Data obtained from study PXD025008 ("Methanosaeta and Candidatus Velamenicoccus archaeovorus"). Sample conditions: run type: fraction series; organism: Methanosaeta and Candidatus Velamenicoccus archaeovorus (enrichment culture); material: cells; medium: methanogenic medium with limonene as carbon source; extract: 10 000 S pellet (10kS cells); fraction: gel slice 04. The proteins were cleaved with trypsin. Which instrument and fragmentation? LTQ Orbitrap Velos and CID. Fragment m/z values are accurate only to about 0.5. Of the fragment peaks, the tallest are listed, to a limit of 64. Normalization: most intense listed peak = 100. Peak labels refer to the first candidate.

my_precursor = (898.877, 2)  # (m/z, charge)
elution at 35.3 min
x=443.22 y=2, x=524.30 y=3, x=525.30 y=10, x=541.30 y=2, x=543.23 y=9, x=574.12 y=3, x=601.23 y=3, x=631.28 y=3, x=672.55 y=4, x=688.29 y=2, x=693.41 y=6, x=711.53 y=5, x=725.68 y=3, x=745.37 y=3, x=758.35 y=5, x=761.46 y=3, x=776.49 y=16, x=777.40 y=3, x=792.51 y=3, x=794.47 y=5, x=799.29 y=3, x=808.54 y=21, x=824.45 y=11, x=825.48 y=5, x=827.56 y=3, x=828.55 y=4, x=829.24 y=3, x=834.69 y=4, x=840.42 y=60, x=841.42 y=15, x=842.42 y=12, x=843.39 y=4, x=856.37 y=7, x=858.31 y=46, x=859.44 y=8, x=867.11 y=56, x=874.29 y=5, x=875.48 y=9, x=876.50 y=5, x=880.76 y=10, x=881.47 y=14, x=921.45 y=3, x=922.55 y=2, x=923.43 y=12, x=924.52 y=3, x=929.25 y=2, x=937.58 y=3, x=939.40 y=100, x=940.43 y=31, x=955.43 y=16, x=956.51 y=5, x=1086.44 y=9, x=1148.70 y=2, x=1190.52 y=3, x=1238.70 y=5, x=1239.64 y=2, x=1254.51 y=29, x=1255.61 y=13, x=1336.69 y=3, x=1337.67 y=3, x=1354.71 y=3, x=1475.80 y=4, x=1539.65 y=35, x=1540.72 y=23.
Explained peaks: 443.22 = y4; 574.12 = y5; 631.28 = y6; 688.29 = y7; 745.37 = y8; 939.40 = y10; 1086.44 = y11; 1254.51 = y13; 1539.65 = y16; 543.23 = b5; 858.31 = b8; 955.43 = b9; 1354.71 = b14; 808.54 = b17++; 525.30 = b5-H2O; 693.41 = b7-H2O; 840.42 = b8-H2O; 937.58 = b9-H2O; 1336.69 = b14-H2O; 1337.67 = b14-NH3; 859.44 = b8 isotope; 940.43 = y10 isotope; 956.51 = b9 isotope; 1255.61 = y13 isotope; 1540.72 = y16 isotope
Call: EKPGMPAM[+15.9949]PPGGGMGGM[+15.9949]Y (confidence 98%)
Mods: oxidation on M8 and oxidation on M17
Formula: C75H117N19O24S4
Theoretical neutral mass: 1795.7402 Da
Bonds covered: 11 of 17
Stretches of unproven order: E1-K2, P3-M5, P6-A7, G15-M17